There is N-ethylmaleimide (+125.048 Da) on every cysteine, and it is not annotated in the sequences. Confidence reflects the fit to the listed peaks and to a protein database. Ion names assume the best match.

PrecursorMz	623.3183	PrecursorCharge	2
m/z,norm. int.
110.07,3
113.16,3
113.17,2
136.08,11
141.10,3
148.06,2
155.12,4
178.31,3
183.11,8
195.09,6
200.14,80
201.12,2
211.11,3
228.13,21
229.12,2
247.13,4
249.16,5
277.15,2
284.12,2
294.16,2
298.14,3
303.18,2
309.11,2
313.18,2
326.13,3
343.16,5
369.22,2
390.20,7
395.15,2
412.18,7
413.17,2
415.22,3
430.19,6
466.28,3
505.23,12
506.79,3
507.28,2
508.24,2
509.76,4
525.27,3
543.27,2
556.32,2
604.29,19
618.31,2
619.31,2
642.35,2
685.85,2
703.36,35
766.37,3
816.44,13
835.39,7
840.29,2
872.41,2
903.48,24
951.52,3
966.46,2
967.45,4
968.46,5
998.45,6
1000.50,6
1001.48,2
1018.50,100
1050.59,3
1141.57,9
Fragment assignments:
int. SI-H2O	183.11
a2	200.14
int. SI	201.12
b2-NH3	211.11
b2	228.13
int. ID	229.12
b3-NH3	326.13
b3	343.16
y3	390.20
b4-H2O	412.18
b4-NH3	413.17
b4	430.19
y4	505.23
y9++	509.76
b5-H2O	525.27
b5	543.27
y5	604.29
b6	642.35
y6	703.36
y7	816.44
y8	903.48
y9-H2O	1000.50
y9-NH3	1001.48
y9	1018.50
Matches:
1. NIDSIVVDNEK: 99%
Chemical formula: C52H88N14O21; Monoisotopic mass: 1244.6248 Da; Share of listed intensity explained: 74%; Cleavages seen: 7 of 10; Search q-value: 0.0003; Stretches of unproven order: N1-I2, N9-K11

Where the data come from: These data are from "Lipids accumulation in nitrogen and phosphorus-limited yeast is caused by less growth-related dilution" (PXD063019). Species in the dataset: Yarrowia lipolytica and Rhodotorula toruloides. Proteolytic enzyme: trypsin. Fragmentation used: HCD.